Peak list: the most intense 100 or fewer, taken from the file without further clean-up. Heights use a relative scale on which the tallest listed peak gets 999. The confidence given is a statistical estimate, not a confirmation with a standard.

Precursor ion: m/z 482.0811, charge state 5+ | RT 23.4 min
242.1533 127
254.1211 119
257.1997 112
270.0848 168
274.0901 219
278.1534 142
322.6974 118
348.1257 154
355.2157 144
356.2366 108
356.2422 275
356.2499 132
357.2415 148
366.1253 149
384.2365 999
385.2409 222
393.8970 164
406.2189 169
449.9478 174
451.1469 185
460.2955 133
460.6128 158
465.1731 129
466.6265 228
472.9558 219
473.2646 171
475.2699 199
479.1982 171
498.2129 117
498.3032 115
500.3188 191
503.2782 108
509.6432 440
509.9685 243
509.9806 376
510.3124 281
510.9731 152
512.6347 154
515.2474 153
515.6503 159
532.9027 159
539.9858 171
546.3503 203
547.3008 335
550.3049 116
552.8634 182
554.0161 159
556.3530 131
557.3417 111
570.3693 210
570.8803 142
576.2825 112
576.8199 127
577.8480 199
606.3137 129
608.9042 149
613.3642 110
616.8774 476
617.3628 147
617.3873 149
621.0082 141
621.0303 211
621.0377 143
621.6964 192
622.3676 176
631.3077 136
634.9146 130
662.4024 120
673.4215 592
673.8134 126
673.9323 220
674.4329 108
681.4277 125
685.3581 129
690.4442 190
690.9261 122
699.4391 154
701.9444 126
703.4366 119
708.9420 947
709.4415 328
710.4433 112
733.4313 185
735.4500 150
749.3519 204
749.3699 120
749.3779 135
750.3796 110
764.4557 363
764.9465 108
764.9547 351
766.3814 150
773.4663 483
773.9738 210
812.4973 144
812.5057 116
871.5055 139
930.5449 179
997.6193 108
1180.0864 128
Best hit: RNLYSDLQALGSKVKAQKKKM
ID confidence: very high, 99%
Other candidates: none
Modifications: none; Chemical formula: C105H184N32O30S; Matched intensity: 32%; Cleavages seen: 10 of 20; Protein: All-trans-retinol 13,14-reductase (Retsat, Q64FW2); Observed mass: 2405.369 Da; Residues the ladder does not order: R1-L3, S5-D6, G11-K15, Q17-K19, K20-M21
Peak identities: 254.12 (b2-17); 278.15 (y2); 356.24 (a3); 384.24 (b3); 385.24 (b3 M+1); 472.96 (y13(3+)); 515.65 (y14(3+)); 547.30 (b4); 616.88 (y11(2+)); 662.40 (y5); 673.42 (y12(2+)); 708.94 (y13(2+)); 709.44 (y13(2+) M+1); 733.43 (y6); 749.35 (b6); 764.46 (y14-17(2+)); 764.95 (y14-17(2+) M+1); 930.54 (y17(2+))

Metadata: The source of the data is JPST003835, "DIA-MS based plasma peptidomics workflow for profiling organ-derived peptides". The analysed material came from Mus musculus. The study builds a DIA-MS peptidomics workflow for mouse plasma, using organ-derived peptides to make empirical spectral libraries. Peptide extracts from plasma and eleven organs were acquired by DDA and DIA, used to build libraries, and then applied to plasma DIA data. Recorded for this sample: material: liver; extract: endogenous peptide extract. Data were acquired on peptides that had not been treated with a protease. Run on timsTOF HT.